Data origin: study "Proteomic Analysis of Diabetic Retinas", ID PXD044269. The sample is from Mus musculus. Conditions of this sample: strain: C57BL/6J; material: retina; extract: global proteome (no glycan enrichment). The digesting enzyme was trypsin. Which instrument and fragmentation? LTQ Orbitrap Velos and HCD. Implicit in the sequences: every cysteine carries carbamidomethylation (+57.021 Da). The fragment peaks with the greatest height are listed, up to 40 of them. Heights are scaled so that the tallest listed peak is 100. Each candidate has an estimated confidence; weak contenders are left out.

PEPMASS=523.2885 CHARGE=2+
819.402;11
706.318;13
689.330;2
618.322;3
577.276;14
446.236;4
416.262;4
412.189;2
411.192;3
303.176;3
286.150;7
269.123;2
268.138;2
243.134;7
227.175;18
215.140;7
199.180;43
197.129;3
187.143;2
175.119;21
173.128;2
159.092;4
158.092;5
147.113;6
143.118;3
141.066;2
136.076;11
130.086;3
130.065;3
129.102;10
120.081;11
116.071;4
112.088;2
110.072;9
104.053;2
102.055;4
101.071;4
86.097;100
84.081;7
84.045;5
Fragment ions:
175.119 → y1 +R
303.176 → y2 +Q
446.236 → y3 +E(+14.02)
577.276 → y4 +M
706.318 → y5 +E
819.402 → y6 +I
227.175 → b2 +LL
158.092 → y1-NH3
286.150 → y2-NH3
199.180 → a2
215.140 → int IE-CO
243.134 → int IE
84.045 → imm. E-H2O
86.097 → imm. L/I
101.071 → imm. Q
102.055 → imm. E
104.053 → imm. M
112.088 → imm. R-NH3
Possible identities:
#1 LLIEME(+14.02)QR	90%
Modifications: methylation on E6 | Precursor mass error: -1.3 ppm | Matched intensity: 73% | Measured neutral mass: 1044.562 Da